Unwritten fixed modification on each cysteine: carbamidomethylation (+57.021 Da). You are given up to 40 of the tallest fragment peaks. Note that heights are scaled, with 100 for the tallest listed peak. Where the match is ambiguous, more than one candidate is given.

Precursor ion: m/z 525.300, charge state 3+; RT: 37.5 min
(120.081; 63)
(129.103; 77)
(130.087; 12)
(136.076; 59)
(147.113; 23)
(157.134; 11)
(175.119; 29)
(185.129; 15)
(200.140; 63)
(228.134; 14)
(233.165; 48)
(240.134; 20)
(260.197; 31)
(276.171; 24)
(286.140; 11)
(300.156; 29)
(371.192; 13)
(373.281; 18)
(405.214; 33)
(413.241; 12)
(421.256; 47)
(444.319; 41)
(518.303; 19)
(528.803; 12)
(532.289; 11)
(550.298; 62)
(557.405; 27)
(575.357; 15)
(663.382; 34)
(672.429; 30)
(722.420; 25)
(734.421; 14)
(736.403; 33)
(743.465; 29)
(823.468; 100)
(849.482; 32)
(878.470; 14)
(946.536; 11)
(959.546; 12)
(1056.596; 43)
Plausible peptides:
  LFKEPSEADIALLK (secure)
PTMs: none; Calculated mass: 1572.8763 Da; Matched intensity: 47%; Bonds covered: 9 of 13; Measured neutral mass: 1572.878 Da
Fragment ions:
(120.081; 63) <immonium F>
(129.103; 77) <y1-H2O>
(130.087; 12) <y1-NH3>
(136.076; 59) <unknown>
(147.113; 23) <y1>
(157.134; 11) <unknown>
(175.119; 29) <unknown>
(185.129; 15) <unknown>
(200.140; 63) <unknown>
(228.134; 14) <unknown>
(233.165; 48) <a2>
(240.134; 20) <unknown>
(260.197; 31) <y2>
(276.171; 24) <unknown>
(286.140; 11) <unknown>
(300.156; 29) <internal ADI>
(371.192; 13) <internal ADIA>
(373.281; 18) <y3>
(405.214; 33) <internal FKE>
(413.241; 12) <internal DIAL>
(421.256; 47) <unknown>
(444.319; 41) <y4>
(518.303; 19) <b4>
(528.803; 12) <y10++>
(532.289; 11) <unknown>
(550.298; 62) <unknown>
(557.405; 27) <y5>
(575.357; 15) <unknown>
(663.382; 34) <unknown>
(672.429; 30) <y6>
(722.420; 25) <unknown>
(734.421; 14) <unknown>
(736.403; 33) <unknown>
(743.465; 29) <y7>
(823.468; 100) <unknown>
(849.482; 32) <unknown>
(878.470; 14) <unknown>
(946.536; 11) <unknown>
(959.546; 12) <y9>
(1056.596; 43) <y10>

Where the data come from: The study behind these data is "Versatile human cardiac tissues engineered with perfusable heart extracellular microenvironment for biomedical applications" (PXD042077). Sample species: Sus scrofa domesticus. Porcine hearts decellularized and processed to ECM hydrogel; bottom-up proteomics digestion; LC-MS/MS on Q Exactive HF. Proteolytic enzyme: trypsin. MS2 spectra: HCD, acquired on Q Exactive HF.